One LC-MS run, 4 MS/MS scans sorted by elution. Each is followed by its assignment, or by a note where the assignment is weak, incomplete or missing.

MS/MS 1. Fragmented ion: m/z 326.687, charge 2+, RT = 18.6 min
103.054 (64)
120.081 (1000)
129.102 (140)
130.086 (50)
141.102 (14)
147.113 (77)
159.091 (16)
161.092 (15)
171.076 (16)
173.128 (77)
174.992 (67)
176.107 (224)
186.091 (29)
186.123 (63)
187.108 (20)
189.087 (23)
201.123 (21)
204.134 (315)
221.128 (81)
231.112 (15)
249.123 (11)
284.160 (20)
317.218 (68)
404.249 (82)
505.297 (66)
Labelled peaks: none made
Sequence: unidentified

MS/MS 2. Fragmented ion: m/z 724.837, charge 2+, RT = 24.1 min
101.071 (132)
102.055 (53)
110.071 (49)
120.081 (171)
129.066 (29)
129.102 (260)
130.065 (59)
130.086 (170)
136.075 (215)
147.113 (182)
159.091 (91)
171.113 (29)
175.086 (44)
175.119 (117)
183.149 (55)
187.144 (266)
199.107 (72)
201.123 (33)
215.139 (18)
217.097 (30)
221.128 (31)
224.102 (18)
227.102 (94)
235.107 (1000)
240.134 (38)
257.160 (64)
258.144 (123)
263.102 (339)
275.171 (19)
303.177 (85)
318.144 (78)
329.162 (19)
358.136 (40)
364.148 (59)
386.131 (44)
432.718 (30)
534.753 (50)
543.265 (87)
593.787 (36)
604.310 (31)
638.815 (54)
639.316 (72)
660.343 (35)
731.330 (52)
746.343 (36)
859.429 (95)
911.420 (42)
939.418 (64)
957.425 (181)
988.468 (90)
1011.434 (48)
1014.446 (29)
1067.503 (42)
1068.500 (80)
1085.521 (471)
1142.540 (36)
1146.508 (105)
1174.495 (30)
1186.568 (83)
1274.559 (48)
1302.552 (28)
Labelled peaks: none made
Sequence: no confident match

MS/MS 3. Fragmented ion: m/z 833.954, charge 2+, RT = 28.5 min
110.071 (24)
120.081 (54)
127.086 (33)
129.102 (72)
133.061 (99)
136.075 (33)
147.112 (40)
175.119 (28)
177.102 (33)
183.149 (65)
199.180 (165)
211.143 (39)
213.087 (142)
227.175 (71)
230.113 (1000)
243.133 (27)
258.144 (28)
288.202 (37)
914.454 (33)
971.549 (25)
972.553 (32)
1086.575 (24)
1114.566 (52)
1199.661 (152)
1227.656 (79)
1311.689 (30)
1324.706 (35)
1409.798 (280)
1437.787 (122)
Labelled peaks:
mz,ion
133.061,y1 +N
230.113,y2 +P
1311.689,y12
227.175,b2 +LL
914.454,b8
1114.566,b10 +IS
1227.656,b11 +L
1324.706,b12 +P
1437.787,b13 +L
213.087,y2-NH3
199.180,a2
1086.575,a10
1199.661,a11
1409.798,a13
183.149,internal-LP-CO
211.143,internal-LP
243.133,internal-LE
Sequence: LLEGEESRISLPLPN (confidence 99%)

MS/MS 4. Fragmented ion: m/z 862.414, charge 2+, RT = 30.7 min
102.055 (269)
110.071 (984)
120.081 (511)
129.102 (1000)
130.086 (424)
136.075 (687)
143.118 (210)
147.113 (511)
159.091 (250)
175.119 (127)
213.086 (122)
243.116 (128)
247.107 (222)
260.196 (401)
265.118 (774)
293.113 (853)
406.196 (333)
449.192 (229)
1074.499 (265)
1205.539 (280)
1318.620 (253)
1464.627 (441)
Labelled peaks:
mz,ion
147.113,y1 +K
260.196,y2 +L
1074.499,y10
1205.539,y11 +M
1318.620,y12 +I
293.113,b2 +EY
406.196,b3 +L
1464.627,b13
129.102,y1-H2O
130.086,y1-NH3
102.055,a1
265.118,a2
136.075,imm. Y
Sequence: EYLIMGLDGATYDLK, carrying a sodium ion in place of a proton (+21.982 Da) at an undetermined site (confidence 40%)

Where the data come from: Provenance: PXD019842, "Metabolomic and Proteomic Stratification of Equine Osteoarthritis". Organism: Equus caballus. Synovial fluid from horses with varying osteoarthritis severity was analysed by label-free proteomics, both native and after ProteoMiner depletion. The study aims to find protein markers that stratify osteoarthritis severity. Recorded for this sample: material: synovial fluid; extract: ProteoMiner depleted. The protein sample was treated with trypsin for digestion. Run on Q Exactive.